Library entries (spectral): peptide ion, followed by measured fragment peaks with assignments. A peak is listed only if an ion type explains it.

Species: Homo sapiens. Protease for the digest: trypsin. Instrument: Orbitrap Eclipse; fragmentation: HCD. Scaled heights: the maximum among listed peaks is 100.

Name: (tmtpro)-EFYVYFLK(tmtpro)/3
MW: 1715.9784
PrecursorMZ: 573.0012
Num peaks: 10
120.081 44 immonium F
136.075 87 immonium Y
434.257 26 b1
451.321 61 y1
564.404 42 y2
581.326 64 b2
711.473 15 y3
716.393 22 a3
744.389 100 b3
843.457 58 b4
Probability: 99%